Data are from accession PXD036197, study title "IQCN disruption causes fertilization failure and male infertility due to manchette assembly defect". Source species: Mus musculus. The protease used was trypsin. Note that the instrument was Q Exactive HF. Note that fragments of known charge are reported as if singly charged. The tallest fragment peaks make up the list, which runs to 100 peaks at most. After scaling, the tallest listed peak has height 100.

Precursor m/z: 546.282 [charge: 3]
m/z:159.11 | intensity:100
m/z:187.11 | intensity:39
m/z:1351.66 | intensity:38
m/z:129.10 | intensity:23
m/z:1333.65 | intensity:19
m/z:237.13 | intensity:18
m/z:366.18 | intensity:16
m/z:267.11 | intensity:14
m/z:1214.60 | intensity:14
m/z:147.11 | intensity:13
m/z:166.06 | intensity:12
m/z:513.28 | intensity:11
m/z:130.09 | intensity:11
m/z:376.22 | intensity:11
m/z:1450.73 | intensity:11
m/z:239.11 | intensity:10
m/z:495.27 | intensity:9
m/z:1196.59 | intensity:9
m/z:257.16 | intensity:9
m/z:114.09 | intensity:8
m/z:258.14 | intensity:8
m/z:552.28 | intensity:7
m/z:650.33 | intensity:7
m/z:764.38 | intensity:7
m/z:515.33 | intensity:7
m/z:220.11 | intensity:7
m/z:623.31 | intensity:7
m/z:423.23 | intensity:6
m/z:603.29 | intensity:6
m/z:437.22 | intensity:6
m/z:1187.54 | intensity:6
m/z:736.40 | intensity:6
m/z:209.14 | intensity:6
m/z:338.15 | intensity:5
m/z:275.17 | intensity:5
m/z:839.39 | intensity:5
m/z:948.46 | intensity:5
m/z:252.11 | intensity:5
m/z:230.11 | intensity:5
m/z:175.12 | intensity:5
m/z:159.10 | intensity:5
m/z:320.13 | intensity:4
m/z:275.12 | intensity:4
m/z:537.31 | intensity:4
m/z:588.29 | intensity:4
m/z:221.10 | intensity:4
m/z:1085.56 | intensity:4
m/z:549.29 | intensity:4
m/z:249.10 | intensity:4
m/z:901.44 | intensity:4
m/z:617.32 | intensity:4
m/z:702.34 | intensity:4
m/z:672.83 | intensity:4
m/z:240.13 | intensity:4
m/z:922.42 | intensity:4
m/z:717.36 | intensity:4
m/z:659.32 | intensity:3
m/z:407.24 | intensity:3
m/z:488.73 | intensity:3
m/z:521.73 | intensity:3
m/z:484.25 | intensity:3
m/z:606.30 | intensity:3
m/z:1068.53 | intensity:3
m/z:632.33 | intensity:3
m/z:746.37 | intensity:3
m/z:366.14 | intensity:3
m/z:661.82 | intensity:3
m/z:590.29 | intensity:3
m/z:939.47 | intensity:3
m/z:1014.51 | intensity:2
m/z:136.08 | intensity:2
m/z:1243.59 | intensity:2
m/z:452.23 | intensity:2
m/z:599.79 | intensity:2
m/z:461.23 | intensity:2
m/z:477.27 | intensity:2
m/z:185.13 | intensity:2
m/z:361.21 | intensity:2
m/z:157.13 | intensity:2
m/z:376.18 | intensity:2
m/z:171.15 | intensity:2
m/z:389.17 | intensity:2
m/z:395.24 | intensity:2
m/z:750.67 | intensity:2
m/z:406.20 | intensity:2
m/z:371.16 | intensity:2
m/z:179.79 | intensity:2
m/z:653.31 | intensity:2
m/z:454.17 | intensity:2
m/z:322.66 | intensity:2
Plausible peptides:
#1 SVVHEALHNHHTQK (confidence 0.99)
Formula: C70H109N25O21
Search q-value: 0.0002
Measured neutral mass: 1635.824 Da
Peptide ends: one end was not made by the enzyme
Order not fixed by the main ion series: S1-V2
Marked peaks: a2 159.11 | b2 187.11 | y11 1351.66 | y1-H2O 129.10 | y11-H2O 1333.65 | int. VH 237.13 | int. VHE 366.18 | int. HE 267.11 | y10 1214.60 | y1 147.11 | y4 513.28 | y1-NH3 130.09 | y3 376.22 | y12 1450.73 | int. HT 239.11 | y4-H2O 495.27 | y10-H2O 1196.59 | y2-H2O 257.16 | y2-NH3 258.14 | b5 552.28 | y5 650.33 | y6 764.38 | b6 623.31 | b4 423.23 | b7 736.40 | int. VH-CO 209.14 | int. HEA 338.15 | y2 275.17 | int. HN 252.11 | int. TQ 230.11 | int. HEA-H2O 320.13 | int. HH 275.12 | int. HT-H2O 221.10 | y9 1085.56 | int. HE-H2O 249.10 | y7 901.44 | b12-H2O++ 672.83 | y12-NH3++ 717.36 | y12+++ 484.25 | y9-NH3 1068.53 | y5-H2O 632.33 | y6-H2O 746.37 | y8 1014.51 | b11-H2O 1243.59 | int. AL 185.13 | int. AL-CO 157.13 | int. HNH 389.17 | a4 395.24